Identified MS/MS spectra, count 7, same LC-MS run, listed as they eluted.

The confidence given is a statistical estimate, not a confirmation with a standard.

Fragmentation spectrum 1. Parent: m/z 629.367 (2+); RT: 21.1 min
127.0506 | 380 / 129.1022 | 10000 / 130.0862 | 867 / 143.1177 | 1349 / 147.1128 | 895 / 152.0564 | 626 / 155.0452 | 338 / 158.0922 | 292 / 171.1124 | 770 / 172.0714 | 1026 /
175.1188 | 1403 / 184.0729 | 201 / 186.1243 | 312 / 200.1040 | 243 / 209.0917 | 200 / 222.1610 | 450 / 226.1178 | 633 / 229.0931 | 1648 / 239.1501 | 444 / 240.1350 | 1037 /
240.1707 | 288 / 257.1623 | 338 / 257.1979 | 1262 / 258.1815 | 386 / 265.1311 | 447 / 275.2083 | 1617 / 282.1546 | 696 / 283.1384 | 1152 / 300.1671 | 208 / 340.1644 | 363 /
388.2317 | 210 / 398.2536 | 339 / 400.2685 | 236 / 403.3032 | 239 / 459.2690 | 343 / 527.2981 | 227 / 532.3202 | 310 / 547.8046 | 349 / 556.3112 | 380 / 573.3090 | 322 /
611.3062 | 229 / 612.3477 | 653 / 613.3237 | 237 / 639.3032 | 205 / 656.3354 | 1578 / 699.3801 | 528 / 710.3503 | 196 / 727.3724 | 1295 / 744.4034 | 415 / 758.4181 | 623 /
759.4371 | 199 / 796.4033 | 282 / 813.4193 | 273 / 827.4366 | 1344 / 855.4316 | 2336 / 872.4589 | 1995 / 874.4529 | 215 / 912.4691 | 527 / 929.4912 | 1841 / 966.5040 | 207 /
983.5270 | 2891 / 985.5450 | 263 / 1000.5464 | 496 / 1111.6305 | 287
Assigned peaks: 129.1022 is y1-H2O+, 130.0862 is y1-NH3+, 143.1177 is a2+, 147.1128 is y1+, 171.1124 is b2+, 257.1979 is y2-H2O+, 258.1815 is y2-NH3+, 275.2083 is y2+, 398.2536 is b4+, 403.3032 is y3+, 527.2981 is b5+, 547.8046 is b10-NH3++, 556.3112 is b10++, 639.3032 is b6-NH3+, 656.3354 is b6+, 699.3801 is a7+, 710.3503 is b7-NH3+, 727.3724 is b7+, 827.4366 is a8+, 855.4316 is b8+, 966.5040 is b9-NH3+, 983.5270 is b9+, 1111.6305 is b10+
Assignment: AVAREEAQKKK
Confidence: near certain
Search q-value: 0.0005 | Precursor neutral mass: 1256.719 Da

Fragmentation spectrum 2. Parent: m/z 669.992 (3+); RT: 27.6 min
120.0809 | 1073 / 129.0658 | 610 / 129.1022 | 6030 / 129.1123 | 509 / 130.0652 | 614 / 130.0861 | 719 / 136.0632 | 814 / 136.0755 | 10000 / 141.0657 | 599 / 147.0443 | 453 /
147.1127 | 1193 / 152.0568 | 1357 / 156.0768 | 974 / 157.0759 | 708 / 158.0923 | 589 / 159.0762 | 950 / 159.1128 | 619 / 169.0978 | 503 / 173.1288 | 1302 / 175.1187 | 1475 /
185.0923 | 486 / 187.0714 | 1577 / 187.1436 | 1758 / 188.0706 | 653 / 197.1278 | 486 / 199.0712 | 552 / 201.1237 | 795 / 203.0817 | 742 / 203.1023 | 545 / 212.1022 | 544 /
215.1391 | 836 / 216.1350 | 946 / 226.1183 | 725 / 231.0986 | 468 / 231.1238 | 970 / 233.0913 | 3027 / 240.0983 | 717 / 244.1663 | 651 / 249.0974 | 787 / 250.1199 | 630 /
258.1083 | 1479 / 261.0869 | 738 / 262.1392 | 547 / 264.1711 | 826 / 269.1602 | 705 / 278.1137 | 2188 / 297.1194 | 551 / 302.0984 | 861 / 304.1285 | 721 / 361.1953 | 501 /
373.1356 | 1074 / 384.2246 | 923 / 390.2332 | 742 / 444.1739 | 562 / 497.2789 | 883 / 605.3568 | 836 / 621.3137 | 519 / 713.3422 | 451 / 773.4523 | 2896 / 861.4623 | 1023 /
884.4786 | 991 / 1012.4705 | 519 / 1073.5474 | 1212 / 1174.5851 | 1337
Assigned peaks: 129.1022 is y1-H2O+, 130.0861 is y1-NH3+, 136.0755 is imm. Y, 147.1127 is y1+, 250.1199 is a2+, 258.1083 is internal ADA, 261.0869 is b2-NH3+, 262.1392 is y2+, 278.1137 is b2+, 302.0984 is internal DAD, 373.1356 is internal ADAD, 384.2246 is internal PASK, 390.2332 is y3+, 605.3568 is y5+, 773.4523 is y7+, 884.4786 is y8-NH3+, 1073.5474 is y10+, 1174.5851 is y11+
Assignment: YNADADALTGDQPASKKDK
Confidence: very likely
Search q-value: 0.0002 | Precursor neutral mass: 2006.954 Da

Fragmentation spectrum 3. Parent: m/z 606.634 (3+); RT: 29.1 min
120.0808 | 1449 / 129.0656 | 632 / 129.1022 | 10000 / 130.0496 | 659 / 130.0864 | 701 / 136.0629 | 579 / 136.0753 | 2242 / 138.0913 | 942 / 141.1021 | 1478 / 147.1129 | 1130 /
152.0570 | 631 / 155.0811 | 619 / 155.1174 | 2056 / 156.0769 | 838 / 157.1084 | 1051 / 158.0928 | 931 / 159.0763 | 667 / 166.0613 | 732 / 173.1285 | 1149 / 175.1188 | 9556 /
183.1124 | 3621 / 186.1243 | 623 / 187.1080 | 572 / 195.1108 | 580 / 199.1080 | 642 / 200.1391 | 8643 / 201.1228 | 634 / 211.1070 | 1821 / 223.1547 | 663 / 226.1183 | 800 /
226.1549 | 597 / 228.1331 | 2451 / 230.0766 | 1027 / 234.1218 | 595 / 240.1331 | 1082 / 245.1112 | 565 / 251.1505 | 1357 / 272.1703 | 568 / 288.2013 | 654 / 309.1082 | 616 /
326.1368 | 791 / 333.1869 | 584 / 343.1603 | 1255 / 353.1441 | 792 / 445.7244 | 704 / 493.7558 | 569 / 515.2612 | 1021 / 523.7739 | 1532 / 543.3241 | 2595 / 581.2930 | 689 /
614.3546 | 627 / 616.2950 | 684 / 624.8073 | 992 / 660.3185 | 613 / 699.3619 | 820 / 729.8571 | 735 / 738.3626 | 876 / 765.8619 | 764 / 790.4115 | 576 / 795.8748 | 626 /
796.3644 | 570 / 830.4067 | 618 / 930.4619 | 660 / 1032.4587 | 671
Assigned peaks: 157.1084 is y1-H2O+, 158.0928 is y1-NH3+, 175.1188 is y1+, 200.1391 is a2+, 211.1070 is b2-NH3+, 228.1331 is b2+, 326.1368 is b3-NH3+, 343.1603 is b3+, 515.2612 is y10-NH3++, 523.7739 is y10++, 581.2930 is y11++, 616.2950 is y12-NH3++, 624.8073 is y12++, 729.8571 is y14-NH3++, 738.3626 is y14++, 795.8748 is y15++
Assignment: NLDNLSDAGSERASGRR
Confidence: very likely
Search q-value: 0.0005 | Precursor neutral mass: 1816.880 Da

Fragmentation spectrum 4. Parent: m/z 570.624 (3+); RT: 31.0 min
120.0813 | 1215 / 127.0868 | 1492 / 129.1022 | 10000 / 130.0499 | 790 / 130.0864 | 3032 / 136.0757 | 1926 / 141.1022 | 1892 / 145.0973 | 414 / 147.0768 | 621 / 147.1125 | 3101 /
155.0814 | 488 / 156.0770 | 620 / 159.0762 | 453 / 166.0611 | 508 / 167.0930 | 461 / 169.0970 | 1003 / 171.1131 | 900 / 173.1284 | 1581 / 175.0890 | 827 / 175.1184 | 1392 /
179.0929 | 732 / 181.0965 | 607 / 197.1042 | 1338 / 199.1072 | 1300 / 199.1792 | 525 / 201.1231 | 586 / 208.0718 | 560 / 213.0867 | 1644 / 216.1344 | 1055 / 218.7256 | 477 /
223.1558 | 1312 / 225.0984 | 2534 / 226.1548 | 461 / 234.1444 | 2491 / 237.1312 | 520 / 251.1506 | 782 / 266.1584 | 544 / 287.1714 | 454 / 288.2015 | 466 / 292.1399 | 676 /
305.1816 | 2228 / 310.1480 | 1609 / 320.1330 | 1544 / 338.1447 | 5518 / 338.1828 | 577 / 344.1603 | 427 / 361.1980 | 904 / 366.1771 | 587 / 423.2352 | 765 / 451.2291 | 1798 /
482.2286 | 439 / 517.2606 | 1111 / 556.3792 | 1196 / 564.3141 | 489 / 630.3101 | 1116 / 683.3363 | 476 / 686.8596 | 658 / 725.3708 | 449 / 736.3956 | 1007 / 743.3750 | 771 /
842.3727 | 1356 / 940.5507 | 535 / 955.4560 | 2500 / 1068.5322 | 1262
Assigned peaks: 129.1022 is y1-H2O+, 130.0864 is y1-NH3+, 147.1125 is y1+, 216.1344 is y2-H2O+, 234.1444 is y2+, 287.1714 is y3-H2O+, 305.1816 is y3+, 310.1480 is a3+, 320.1330 is b3-H2O+, 338.1447 is b3+, 338.1828 is internal SHI, 423.2352 is a4+, 451.2291 is b4+, 517.2606 is y5+, 564.3141 is b5+, 686.8596 is y13++
Assignment: [Acetyl]-ASHIIGNRNSTPDASK
Confidence: very likely
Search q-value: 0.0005 | Precursor neutral mass: 1708.850 Da

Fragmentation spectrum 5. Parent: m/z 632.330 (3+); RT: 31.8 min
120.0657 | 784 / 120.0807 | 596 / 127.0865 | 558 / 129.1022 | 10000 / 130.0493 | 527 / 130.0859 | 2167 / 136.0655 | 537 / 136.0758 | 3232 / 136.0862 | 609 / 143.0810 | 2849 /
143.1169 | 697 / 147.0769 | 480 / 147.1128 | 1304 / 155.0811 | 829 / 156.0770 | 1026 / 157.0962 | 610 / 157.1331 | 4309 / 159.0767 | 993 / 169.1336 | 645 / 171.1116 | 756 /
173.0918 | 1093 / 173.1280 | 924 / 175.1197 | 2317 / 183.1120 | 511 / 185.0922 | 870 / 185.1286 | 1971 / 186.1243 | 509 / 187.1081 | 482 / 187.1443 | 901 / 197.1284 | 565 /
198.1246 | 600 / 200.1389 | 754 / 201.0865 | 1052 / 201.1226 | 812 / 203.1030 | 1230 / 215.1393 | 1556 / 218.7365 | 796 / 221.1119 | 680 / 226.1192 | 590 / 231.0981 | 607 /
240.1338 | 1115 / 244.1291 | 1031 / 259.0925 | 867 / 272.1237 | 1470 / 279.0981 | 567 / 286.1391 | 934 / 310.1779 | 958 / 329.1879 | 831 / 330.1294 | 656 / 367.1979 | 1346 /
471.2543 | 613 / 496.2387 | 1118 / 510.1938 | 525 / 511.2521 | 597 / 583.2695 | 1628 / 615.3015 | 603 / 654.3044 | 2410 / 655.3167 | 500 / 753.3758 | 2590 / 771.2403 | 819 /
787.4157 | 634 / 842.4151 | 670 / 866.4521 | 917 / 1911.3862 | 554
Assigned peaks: 129.1022 is y1-H2O+, 130.0859 is y1-NH3+, 136.0758 is imm. Y, 143.0810 is b2+, 147.0769 is y2-NH3++, 147.1128 is y1+, 244.1291 is a3+, 272.1237 is b3+, 310.1779 is y2+, 367.1979 is y3+, 471.2543 is b5+, 496.2387 is y4+, 583.2695 is y5+, 654.3044 is y6+, 753.3758 is y7+, 866.4521 is y8+
Assignment: AAEAKAEKETIVASEGYK
Confidence: near certain
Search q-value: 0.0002 | Precursor neutral mass: 1893.968 Da

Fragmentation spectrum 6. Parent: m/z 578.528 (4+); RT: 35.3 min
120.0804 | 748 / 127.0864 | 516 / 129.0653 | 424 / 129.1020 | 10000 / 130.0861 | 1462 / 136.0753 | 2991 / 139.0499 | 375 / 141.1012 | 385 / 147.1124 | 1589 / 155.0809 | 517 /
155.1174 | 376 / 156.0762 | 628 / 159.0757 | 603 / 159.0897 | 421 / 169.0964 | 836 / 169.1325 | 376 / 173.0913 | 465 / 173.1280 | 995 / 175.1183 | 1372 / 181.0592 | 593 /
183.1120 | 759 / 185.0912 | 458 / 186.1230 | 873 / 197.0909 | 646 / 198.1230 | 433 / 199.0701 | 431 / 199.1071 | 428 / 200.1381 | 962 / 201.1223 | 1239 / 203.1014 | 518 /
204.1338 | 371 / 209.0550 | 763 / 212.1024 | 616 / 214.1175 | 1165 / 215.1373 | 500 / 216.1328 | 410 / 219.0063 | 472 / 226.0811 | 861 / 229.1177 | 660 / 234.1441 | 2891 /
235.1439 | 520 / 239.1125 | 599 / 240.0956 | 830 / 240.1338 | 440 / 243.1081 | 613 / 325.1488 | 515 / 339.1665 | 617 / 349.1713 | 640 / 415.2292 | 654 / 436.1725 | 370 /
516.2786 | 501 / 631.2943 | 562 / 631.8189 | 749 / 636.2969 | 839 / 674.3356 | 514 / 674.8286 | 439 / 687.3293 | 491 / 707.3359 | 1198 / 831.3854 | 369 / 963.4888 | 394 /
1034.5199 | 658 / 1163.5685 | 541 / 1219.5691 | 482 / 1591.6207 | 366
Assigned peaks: 129.1020 is y1-H2O+, 130.0861 is y1-NH3+, 136.0753 is imm. Y, 147.1124 is y1+, 186.1230 is y2-H2O+, 204.1338 is y2+, 226.0811 is b2-H2O+, 415.2292 is y4+, 516.2786 is y5+, 631.2943 is y6+, 674.3356 is y12++, 1034.5199 is y18++, 1219.5691 is y11+
Assignment: ENTEDLYVKEETTKDTPNGK
Confidence: very likely
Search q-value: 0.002 | Precursor neutral mass: 2310.083 Da

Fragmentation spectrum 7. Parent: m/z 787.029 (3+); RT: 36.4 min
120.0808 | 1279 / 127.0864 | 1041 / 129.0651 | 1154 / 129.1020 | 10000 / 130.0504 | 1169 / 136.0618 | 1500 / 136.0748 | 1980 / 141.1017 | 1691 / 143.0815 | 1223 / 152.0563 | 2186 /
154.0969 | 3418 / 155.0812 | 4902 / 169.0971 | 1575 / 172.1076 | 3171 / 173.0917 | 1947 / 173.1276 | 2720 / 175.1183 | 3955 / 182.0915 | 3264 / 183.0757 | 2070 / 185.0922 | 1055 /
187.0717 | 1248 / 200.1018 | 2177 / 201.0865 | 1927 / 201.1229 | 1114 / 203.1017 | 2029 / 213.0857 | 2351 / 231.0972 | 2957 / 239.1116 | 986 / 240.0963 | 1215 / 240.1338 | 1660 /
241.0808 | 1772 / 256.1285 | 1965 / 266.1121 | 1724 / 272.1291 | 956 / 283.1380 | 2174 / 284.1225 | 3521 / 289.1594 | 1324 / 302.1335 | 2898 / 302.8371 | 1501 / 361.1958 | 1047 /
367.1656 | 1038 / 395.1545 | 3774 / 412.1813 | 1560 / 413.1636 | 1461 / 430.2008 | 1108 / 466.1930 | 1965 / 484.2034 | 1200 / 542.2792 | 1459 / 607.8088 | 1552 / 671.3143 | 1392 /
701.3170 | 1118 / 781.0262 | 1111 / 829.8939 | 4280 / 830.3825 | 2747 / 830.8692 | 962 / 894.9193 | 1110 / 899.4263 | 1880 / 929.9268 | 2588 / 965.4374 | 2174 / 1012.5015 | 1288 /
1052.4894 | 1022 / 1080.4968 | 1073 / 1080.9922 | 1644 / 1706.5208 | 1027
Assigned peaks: 172.1076 is a2+, 175.1183 is y1+, 182.0915 is b2-H2O+, 183.0757 is b2-NH3+, 200.1018 is b2+, 283.1380 is b3-H2O+, 284.1225 is b3-NH3+, 289.1594 is y2+, 302.1335 is internal ATE, 412.1813 is b4-H2O+, 413.1636 is b4-NH3+, 430.2008 is b4+, 484.2034 is b5-NH3+, 542.2792 is y4-NH3+, 607.8088 is y10++, 671.3143 is y5-NH3+, 701.3170 is b7+, 781.0262 is precursor-H2O+++, 829.8939 is y14++, 899.4263 is y7-NH3+, 929.9268 is y16++, 965.4374 is y17++, 1012.5015 is y8-NH3+, 1080.4968 is y19++, 1080.9922 is y19++ isotope
Assignment: QATEAAEGEEEANLEVENRNR
Confidence: very likely
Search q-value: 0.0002 | Precursor neutral mass: 2358.065 Da

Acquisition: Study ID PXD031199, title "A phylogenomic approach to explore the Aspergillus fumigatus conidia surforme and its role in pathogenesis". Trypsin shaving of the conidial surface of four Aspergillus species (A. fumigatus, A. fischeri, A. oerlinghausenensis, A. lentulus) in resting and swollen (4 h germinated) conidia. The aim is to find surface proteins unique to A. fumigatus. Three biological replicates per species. Conditions of this sample: material: conidial surface peptides (trypsin shaving); medium: potato dextrose agar. Proteins were digested with trypsin. These spectra were measured on Q Exactive HF.